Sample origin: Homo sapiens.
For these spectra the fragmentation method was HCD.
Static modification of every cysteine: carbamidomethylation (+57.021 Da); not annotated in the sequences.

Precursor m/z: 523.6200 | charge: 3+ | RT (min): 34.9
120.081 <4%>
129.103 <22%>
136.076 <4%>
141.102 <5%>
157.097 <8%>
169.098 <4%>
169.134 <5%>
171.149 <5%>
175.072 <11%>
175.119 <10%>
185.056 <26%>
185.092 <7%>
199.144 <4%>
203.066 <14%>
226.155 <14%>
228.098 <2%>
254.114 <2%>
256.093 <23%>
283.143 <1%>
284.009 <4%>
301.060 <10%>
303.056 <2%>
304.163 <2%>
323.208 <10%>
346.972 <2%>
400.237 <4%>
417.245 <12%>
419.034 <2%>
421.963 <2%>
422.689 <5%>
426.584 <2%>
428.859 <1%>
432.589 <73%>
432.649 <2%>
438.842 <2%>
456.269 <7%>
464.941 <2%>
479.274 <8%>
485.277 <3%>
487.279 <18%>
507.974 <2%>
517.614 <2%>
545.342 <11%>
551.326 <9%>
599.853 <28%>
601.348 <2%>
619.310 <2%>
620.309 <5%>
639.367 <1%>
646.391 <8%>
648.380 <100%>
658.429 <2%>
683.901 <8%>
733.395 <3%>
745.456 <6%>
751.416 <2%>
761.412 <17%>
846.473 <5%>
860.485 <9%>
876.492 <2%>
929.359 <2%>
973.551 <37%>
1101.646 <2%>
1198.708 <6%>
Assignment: N[Deamidated]SAPPKPMSLKIER
Certainty: almost certain, 99%
Close rivals: none
Mods: deamidation on N1 | Formula: C68H117N19O21S | Monoisotopic mass: 1567.8392 Da | Precursor error: -0.7 ppm | Protein: T-complex protein 10A homolog 1 (TCP10L, Q8TDR4) | Location: 161-174 | Measured neutral mass: 1567.838 Da
Annotated peaks:
internal AP-CO: 141.102
internal AP: 169.098
a2: 175.072
y1: 175.119
b2-H2O: 185.056
b2: 203.066
internal PK: 226.155
b3-H2O: 256.093
y2: 304.163
internal PPK: 323.208
y3: 417.245
y11^3: 432.589
y12^3: 456.269
y13^3: 485.277
y8^2: 487.279
parent-H2O^3: 517.614
y4: 545.342
y9^2: 551.326
y10^2: 599.853
y11-H2O^2: 639.367
y11^2: 648.380
y5: 658.429
y12^2: 683.901
y6: 745.456
y7: 876.492
y8: 973.551
y9: 1101.646
y10: 1198.708